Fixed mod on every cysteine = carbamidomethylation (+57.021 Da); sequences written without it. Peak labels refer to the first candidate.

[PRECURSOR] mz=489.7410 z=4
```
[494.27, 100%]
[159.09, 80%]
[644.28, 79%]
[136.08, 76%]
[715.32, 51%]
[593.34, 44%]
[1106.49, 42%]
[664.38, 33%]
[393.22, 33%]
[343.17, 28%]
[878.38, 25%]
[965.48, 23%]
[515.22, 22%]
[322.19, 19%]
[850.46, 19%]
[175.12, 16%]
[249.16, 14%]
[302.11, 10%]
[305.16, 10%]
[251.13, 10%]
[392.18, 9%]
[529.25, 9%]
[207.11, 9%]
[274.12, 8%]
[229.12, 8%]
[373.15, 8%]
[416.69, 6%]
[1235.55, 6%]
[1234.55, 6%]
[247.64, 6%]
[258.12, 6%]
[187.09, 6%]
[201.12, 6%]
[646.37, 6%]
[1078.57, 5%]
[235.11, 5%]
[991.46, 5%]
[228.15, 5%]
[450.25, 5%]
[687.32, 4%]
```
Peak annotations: y1 = 175.12, y2 = 322.19, y3 = 393.22, y4 = 494.27, y4²⁺ = 247.64, y5 = 593.34, y6 = 664.38, y7 = 850.46, y8 = 965.48, y9 = 1078.57, b2 = 228.15, b3 = 343.17, b4 = 529.25, b5 = 644.28, b6 = 715.32, b7 = 878.38, b8 = 991.46, b9 = 1106.49, y2-NH3 = 305.16, y6-H2O = 646.37, a6 = 687.32, int VT = 201.12, int AY-CO = 207.11, int LD = 229.12, int AY = 235.11, int WA = 258.12, int DW-CO = 274.12, int DW = 302.11, int ADW = 373.15, int YLD = 392.18, Imm-Y = 136.08, Imm-W = 159.09
Peptide: RADWDAYLDWAVTAFR
Probability correct: 99%
Modifications: none
Molecular formula: C91H126N24O25
Calculated mass: 1954.9326 Da
Share of listed intensity explained: 91%
Bond coverage: 14 of 15
Precursor neutral mass: 1954.935 Da
Order not fixed by the main ion series: R1-A2

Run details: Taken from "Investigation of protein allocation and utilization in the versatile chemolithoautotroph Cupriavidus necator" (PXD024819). Derived from Cupriavidus necator H16. Sample conditions: strain: H16 (DSM 428); genome: GCA_000009285.2; material: whole cells; setting: chemostat steady state; medium: minimal medium, ammonium limitation (fructose carbon source); dilution rate: 0.20 per hour. Proteins were digested with trypsin. Mass spectrometer: Q Exactive HF. Fragmentation method: HCD.